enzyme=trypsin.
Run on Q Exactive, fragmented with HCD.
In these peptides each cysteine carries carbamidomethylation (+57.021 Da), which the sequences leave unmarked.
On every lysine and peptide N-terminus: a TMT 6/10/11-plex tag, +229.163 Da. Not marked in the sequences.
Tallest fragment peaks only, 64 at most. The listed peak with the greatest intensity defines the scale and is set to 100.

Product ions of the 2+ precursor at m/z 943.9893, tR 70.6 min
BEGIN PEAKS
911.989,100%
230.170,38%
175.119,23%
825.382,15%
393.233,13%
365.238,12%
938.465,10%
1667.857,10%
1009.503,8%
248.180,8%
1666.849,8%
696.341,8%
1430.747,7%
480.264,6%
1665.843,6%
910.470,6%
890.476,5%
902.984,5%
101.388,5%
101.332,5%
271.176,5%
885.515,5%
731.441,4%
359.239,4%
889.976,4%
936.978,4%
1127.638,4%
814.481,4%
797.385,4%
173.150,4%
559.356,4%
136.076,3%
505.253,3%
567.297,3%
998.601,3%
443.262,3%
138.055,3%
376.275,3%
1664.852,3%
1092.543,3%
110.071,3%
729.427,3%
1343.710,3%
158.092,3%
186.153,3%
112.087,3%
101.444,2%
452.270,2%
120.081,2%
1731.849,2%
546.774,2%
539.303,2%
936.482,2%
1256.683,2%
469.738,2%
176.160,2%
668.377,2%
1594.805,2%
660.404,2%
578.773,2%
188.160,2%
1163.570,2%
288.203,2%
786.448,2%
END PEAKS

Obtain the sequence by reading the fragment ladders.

The precursor has m/z 943.9893 and charge 2+, which gives a neutral mass of 1885.964 Da.

We read the y series from the C-terminus, starting from water plus a proton (19.018):
y1 175.119: +156.101 = R
y2 288.203: +113.084 = L/I
y3 359.239: +71.036 = A
y5 559.356: +200.117 = possibly L/I + S, or T + V (order not shown)
y6 660.404: +101.048 = T
y7 731.441: +71.037 = A
From the last y ion to the intact peptide (MH+): 1155.53 = residues left unassigned

b ladder, read from the N-terminal end, beginning with a proton (1.007):
b1 393.233: +392.226 = Y with the terminal +229.16
b2 480.264: +87.031 = S
b3 567.297: +87.033 = S
b4 696.341: +129.044 = E
b5 825.382: +129.041 = E
b6 938.465: +113.083 = L/I
b7 1009.503: +71.038 = A

Given the precursor mass, the b ion at 1009.503 and the y ion at 731.441 break bonds that are 147.03 apart: M(+15.99)

What the steps support is YSSEELAM[Oxidation]AT{200.117}ALR; they leave the rest open. L is written for L/I.

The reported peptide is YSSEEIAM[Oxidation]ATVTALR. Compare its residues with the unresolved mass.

Gap 200.117 -> VT (200.116)
Peptide mass: 1885.966 Da (calculated).

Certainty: confident
Assignments:
| m/z | ion |
|---|---|
| 112.087 | immonium R-NH3 |
| 136.076 | immonium Y |
| 158.092 | y1-NH3 |
| 175.119 | y1 |
| 230.170 | cleaved tag |
| 271.176 | y2-NH3 |
| 288.203 | y2 |
| 359.239 | y3 |
| 365.238 | a1 |
| 393.233 | b1 |
| 443.262 | y4-NH3 |
| 452.270 | a2 |
| 480.264 | b2 |
| 539.303 | a3 |
| 559.356 | y5 |
| 567.297 | b3 |
| 660.404 | y6 |
| 696.341 | b4 |
| 731.441 | y7 |
| 797.385 | a5 |
| 814.481 | y8-CH4SO |
| 825.382 | b5 |
| 885.515 | y9-CH4SO |
| 910.470 | a6 |
| 911.989 | prec-CH4SO^2+ |
| 938.465 | b6 |
| 998.601 | y10-CH4SO |
| 1009.503 | b7 |
| 1092.543 | b8-CH4SO |
| 1127.638 | y11-CH4SO |
| 1163.570 | b9-CH4SO |
| 1256.683 | y12-CH4SO |
| 1343.710 | y13-CH4SO |
| 1430.747 | y14-CH4SO |